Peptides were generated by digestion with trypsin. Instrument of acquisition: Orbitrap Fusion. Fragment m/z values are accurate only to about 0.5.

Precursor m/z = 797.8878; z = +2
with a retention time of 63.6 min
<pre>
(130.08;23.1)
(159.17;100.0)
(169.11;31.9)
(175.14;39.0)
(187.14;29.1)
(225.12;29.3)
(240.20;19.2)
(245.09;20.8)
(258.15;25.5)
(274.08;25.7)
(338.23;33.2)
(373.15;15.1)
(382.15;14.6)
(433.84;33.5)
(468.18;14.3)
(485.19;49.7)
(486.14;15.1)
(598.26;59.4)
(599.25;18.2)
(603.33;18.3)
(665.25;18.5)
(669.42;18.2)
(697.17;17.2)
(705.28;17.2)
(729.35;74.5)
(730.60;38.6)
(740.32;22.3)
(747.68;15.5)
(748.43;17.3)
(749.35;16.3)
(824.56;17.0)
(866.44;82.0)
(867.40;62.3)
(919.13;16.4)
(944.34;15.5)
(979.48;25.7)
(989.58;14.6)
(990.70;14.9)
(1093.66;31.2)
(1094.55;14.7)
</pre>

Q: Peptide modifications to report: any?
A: No reportable modification.

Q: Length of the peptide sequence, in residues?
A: 13 residues in total.

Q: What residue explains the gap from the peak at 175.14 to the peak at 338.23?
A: The residue mass of tyrosine (Y) is 163.06, which matches the gap of 163.09.

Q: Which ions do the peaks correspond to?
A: {"a2": 159.17, "b2-H2O": 169.11, "y1": 175.14, "b2": 187.14, "b3-H2O": 240.20, "b3": 258.15, "y2": 338.23, "b4": 373.15, "y6²⁺ or b8²⁺": 433.84, "y3-NH3": 468.18, "y3": 485.19, "y3 isotope": 486.14, "y4": 598.26, "y10²⁺": 669.42, "y5 or b7": 729.35, "y12²⁺": 748.43, "y6": 866.44, "y7 or b9-H2O": 979.48, "y8": 1093.66, "y8 isotope": 1094.55}

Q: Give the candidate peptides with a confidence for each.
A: VSADENLHMIFYR (prob. 99%)

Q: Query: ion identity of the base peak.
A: The peak at m/z 159.17 is a2: the first 2 residues (VS), charge 1+, minus CO.

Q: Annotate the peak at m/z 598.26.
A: The peak at m/z 598.26 comes from y4, that is, the last 4 residues (IFYR), charge 1+.

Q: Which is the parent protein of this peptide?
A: Acyl-acyl-carrier protein desaturase DesA1 (des, I7FL78), residues 194 to 206.